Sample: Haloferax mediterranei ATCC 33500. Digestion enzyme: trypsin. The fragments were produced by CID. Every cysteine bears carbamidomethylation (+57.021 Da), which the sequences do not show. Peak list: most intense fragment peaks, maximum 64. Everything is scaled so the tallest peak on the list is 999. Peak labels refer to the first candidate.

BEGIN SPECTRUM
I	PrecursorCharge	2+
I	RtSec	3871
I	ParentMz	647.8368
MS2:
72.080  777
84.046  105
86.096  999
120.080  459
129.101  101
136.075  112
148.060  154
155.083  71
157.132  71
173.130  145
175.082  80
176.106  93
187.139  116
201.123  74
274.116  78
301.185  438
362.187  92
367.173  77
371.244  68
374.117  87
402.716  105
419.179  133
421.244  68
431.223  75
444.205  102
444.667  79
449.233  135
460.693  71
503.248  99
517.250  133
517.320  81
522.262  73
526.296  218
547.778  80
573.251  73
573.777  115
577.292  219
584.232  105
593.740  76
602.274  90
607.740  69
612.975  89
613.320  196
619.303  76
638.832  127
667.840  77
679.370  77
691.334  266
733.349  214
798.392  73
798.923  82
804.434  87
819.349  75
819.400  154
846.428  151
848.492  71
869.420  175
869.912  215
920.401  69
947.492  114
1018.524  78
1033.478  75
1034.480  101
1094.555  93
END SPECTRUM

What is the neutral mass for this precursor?
(m/z − 1.00728) × 2 = 1293.659 Da.

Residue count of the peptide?
11 residues long.

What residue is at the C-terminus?
R, that is, arginine.

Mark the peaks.
y5 = 619.303 | y6 = 733.349 | y6(2+) = 367.173 | y7 = 846.428 | y8 = 947.492 | y9 = 1094.555 | y9(2+) = 547.778 | b2 = 201.123 | b4 = 449.233 | y5-NH3 = 602.274 | b4-H2O = 431.223 | a2 = 173.130 | a4 = 421.244 | prec-H2O(2+) = 638.832 | int(NTVE) = 444.205 | V immonium = 72.080 | E-H2O immonium = 84.046 | L/I immonium = 86.096 | F immonium = 120.080

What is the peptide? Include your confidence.
LSFTINTVEDR (99%)

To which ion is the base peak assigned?
The ion L/I immonium gives the peak at m/z 86.096; it corresponds to the immonium ion of leucine or isoleucine.

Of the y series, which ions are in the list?
y5, y6, y7, y8 and y9.

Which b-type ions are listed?
b2 and b4.

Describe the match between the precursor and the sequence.
Using the theoretical m/z of 647.8355, one obtains an error of +2.0 ppm.